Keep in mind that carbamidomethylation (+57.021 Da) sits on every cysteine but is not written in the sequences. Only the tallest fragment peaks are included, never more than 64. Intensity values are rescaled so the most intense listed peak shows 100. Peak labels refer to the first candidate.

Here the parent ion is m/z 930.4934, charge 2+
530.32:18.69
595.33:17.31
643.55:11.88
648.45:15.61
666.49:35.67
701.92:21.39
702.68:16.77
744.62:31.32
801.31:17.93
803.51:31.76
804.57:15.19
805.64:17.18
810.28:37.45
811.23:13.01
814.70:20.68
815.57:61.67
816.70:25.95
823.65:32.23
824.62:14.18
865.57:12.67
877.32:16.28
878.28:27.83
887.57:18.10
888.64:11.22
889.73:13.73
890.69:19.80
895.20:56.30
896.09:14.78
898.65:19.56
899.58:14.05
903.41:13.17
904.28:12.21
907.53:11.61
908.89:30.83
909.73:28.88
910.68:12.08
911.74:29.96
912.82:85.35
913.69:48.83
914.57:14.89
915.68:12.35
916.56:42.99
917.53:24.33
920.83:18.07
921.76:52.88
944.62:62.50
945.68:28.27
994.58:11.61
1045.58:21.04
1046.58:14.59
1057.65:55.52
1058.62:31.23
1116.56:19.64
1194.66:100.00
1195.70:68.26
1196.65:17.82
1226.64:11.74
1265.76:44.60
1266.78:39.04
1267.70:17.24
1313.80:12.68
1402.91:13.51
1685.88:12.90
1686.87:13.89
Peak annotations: 530.32 y4 | 643.55 y5 | 744.62 y6 | 815.57 y7 | 944.62 y8 | 1057.65 y9 | 1194.66 y10 | 1265.76 y11 | 1402.91 y12 | 701.92 y12(2+) | 810.28 y14(2+) | 595.33 b5 | 666.49 b6 | 803.51 b7 | 916.56 b8 | 1045.58 b9 | 1116.56 b10 | 1685.88 b15 | 648.45 b6-H2O | 1313.80 b12-NH3 | 921.76 precursor-H2O(2+) | 804.57 b7 iso1 | 816.70 y7 iso1 | 917.53 b8 iso1 | 945.68 y8 iso1 | 1046.58 b9 iso1 | 1058.62 y9 iso1 | 1195.70 y10 iso1 | 1266.78 y11 iso1 | 1686.87 b15 iso1
Putative peptide: LQSEHAHLEATINQLR
Confidence: 99%
Monoisotopic mass: 1858.9650 Da | Error: +3.9 ppm | Intensity explained: 57% | Bond coverage: 11 of 15 | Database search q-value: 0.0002 | Source protein: Early endosome antigen 1 (Eea1, Q8BL66) | Position in protein: 258-273

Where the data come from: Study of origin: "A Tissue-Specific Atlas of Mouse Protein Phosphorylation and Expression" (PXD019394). In terms of species, the sample is from Mus musculus. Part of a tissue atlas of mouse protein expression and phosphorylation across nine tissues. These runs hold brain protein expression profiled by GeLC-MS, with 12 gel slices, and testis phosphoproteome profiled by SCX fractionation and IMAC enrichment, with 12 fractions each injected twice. Tissue protein extracts separated by SDS-PAGE (65 µg), gel slices digested in-gel with trypsin; phosphopeptides enriched by SCX fractionation and IMAC; LC-MS/MS on LTQ-Velos-Orbitrap. Sample details: run type: fraction series; material: brain; extract: whole proteome, in-gel tryptic digest; fraction: 3. The digestion used trypsin. Fragmentation used: CID. The fragment scans are low resolution (about ±0.5 m/z).